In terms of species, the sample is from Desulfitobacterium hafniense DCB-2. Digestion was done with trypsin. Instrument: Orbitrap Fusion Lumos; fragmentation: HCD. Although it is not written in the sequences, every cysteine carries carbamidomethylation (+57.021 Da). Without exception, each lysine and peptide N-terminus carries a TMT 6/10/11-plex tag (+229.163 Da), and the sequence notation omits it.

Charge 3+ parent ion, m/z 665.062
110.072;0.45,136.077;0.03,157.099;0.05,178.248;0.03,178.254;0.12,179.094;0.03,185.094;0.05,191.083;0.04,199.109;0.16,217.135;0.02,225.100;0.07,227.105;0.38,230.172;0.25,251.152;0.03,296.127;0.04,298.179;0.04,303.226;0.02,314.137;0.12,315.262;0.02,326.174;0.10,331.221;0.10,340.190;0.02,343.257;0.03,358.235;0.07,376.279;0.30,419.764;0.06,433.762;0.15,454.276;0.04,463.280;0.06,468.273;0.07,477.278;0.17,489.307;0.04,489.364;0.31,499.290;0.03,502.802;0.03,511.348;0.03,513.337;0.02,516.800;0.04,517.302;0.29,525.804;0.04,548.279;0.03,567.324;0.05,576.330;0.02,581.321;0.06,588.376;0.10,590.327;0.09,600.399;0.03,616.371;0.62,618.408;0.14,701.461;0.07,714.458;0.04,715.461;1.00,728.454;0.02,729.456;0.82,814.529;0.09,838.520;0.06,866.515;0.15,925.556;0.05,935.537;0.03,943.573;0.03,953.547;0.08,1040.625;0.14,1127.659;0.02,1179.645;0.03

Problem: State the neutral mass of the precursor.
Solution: It comes to 1992.164 Da, via (m/z − 1.00728) × 3.

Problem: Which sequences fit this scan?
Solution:
* TWVLHSPEVPEIK | firm, 99%

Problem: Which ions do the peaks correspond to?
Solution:
110.072	imm H
157.099	int. SP-CO
185.094	int. SP
199.109	int. PE-CO
225.100	int. HS
227.105	int. PE
230.172	cleaved tag
251.152	int. LH
296.127	int. SPE-H2O
303.226	a(1)
314.137	int. SPE
326.174	int. PEV
331.221	b(1)
340.190	int. PEI
358.235	y(4)++
376.279	y(1)
433.762	b(5)++
463.280	y(6)-H2O++
468.273	b(6)-H2O++
477.278	b(6)++
489.307	a(2)
489.364	y(2)
499.290	b(2)-H2O
516.800	b(7)-H2O++
517.302	b(2)
525.804	b(7)++
581.321	b(8)-H2O++
588.376	a(3)
590.327	b(8)++
600.399	y(3)-H2O
616.371	b(3)
618.408	y(3)
701.461	a(4)
715.461	y(4)
729.456	b(4)
814.529	y(5)
838.520	a(5)
866.515	b(5)
925.556	y(6)-H2O
935.537	b(6)-H2O
943.573	y(6)
953.547	b(6)
1040.625	y(7)
1127.659	y(8)
1179.645	b(8)

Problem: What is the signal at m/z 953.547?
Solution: mz=953.547; ion=b(6); description=the first 6 residues (TWVLHS), charge 1+

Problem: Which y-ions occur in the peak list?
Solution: y1, y2, y3, y4, y5, y6, y7 and y8.

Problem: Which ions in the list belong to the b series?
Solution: b1, b2, b3, b4, b5, b6, b7 and b8.

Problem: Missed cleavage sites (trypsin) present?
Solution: No missed sites.